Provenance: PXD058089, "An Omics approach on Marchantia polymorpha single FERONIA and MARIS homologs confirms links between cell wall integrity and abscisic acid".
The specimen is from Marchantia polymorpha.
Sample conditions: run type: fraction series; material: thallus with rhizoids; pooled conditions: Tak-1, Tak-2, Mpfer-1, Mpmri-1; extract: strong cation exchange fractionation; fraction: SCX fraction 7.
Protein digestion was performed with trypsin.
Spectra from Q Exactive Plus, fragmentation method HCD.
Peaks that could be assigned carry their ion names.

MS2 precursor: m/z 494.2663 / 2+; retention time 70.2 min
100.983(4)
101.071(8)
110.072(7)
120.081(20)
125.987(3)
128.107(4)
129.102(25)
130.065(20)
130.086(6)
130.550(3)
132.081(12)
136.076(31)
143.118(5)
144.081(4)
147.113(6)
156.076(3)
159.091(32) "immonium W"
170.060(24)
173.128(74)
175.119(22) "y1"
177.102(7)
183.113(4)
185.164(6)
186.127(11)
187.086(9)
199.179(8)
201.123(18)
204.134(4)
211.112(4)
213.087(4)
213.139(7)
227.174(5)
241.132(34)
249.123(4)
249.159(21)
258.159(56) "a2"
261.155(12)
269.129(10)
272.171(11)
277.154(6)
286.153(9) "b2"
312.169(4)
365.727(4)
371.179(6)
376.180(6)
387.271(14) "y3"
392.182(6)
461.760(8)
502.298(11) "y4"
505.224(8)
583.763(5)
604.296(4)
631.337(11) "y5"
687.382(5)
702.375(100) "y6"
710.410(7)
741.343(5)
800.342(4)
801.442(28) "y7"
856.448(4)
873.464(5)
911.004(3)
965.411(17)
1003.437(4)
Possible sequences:
#1 WVAEDVLR (confidence 0.99)
Modifications: none | Monoisotopic mass: 986.5185 Da | Precursor mass error: -0.5 ppm | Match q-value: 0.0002 | Order taken from the database: V6-L7